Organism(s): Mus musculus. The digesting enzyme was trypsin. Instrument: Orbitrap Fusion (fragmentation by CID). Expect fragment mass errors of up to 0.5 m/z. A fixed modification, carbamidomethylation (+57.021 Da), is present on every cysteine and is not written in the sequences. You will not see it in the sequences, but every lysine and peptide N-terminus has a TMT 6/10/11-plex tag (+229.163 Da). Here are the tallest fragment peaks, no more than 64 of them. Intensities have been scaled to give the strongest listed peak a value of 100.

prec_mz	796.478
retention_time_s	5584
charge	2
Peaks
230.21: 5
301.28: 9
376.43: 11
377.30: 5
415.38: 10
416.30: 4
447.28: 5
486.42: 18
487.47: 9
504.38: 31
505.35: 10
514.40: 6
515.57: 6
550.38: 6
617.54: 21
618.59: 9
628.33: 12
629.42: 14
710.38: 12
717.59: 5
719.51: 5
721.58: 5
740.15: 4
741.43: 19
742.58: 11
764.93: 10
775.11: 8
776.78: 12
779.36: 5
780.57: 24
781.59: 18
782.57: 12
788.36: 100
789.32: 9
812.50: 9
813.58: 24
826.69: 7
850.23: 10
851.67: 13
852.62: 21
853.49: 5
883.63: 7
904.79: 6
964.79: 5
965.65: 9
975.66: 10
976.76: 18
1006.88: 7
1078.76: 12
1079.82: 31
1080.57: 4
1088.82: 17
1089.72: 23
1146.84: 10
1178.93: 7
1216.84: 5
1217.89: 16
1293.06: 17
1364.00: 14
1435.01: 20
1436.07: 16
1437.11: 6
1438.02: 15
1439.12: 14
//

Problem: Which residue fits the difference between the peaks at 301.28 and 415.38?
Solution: The match is asparagine (N): gap 114.10, residue mass 114.04.

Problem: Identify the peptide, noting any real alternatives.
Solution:
1. ANVNLAYLGAK (99%)

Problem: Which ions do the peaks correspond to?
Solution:
504.38 y3
780.57 y5
617.54 y4
741.43 b5
486.42 a3 or y3-H2O
1088.82 b8
851.67 y6
628.33 b4
1078.76 y8
742.58 b5 M+1
376.43 y1
505.35 y3 M+1
415.38 b2
975.66 b7
812.50 b6
301.28 b1
618.59 y4 M+1
514.40 b3
964.79 y7
447.28 y2
1216.84 b10

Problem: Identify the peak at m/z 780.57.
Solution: It is y5 at m/z 780.57: the last 5 residues (YLGAK), charge 1+.

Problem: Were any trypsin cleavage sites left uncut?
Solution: Zero missed sites.